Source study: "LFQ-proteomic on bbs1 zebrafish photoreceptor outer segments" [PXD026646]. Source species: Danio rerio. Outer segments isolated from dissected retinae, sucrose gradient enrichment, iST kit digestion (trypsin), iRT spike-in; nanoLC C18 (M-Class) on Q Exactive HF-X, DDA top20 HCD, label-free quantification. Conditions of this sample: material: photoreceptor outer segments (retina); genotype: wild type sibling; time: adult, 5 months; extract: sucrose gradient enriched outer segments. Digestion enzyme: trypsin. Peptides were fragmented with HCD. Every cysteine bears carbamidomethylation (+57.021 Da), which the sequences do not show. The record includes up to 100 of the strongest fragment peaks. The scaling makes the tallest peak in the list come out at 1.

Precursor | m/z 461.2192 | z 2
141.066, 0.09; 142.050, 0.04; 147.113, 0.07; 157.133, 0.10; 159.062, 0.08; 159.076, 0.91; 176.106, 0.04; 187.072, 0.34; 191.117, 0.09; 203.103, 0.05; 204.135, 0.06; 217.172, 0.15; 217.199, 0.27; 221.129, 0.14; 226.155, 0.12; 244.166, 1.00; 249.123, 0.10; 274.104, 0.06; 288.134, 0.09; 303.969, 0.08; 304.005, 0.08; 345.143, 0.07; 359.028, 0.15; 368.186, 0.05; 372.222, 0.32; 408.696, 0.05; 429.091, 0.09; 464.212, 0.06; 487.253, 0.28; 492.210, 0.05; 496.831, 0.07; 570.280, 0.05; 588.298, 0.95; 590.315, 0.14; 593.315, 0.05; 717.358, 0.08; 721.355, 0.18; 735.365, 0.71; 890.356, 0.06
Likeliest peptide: DAFTDGAPK - very high, 99%
Mods: none | Formula: C40H60N10O15 | Precursor mass error: -0.1 ppm | Bonds covered: 6 of 8 | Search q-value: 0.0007 | Protein match: Microtubule-associated protein (map4l, E7FBI2) | Protein's organism: Danio rerio | Neutral mass: 920.424 Da
Marked peaks: {"y1": 147.113, "a2": 159.076, "b2": 187.072, "internal-FT-CO": 221.129, "y2-H2O": 226.155, "y2": 244.166, "internal-FT": 249.123, "internal-TDG": 274.104, "internal-TDGA": 345.143, "y7^2+": 368.186, "y4": 372.222, "y5": 487.253, "y6-H2O": 570.280, "y6": 588.298, "y7-H2O": 717.358, "y7": 735.365}